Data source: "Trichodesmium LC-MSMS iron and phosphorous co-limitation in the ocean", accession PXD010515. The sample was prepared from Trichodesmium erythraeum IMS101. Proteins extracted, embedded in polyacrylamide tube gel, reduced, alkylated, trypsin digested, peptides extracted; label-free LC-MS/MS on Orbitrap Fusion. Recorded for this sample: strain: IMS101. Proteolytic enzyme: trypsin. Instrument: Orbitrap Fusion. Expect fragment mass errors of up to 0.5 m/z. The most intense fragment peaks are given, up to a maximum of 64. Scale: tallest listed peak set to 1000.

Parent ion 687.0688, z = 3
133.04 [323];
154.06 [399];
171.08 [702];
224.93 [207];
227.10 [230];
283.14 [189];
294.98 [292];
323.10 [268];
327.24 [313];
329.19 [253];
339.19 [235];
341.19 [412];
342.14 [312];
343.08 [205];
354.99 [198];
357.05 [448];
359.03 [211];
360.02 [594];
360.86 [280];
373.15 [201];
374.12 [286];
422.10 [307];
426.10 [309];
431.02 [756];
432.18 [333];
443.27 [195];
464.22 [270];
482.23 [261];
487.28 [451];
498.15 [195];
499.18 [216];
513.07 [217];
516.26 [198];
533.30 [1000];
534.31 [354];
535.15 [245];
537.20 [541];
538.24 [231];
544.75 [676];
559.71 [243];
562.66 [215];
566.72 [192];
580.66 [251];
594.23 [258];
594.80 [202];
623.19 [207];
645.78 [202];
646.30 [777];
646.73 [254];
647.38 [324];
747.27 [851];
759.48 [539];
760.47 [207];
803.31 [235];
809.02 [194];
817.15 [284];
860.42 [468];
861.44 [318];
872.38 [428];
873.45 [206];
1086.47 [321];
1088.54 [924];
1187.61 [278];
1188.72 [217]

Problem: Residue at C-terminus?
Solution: That is arginine (R).

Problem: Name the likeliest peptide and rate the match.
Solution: VGHDQPILLDVLLLTAVSR
Confidence: 0.99

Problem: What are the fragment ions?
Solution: b7++ = 374.12; b8++ = 431.02; y4 = 432.18; b9++ = 487.28; y5-NH3 = 516.26; y5 = 533.30; y5 13C = 534.31; b5 = 537.20; b5 13C = 538.24; b10++ = 544.75; b11++ = 594.23; y6 = 646.30; b7 = 747.27; y7 = 759.48; y7 13C = 760.47; y15-H2O++ = 817.15; b8 = 860.42; b8 13C = 861.44; y8 = 872.38; y8 13C = 873.45; y10 = 1086.47; b10 = 1088.54; b11 = 1187.61; b11 13C = 1188.72

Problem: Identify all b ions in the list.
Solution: b5, b7, b8, b9, b10 and b11.

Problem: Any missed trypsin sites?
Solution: No missed sites.

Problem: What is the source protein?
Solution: 5-amino-6-(D-ribitylamino)uracil--L-tyrosine 4-hydroxyphenyl transferase (cofH, Q113H3), residues 295 to 313.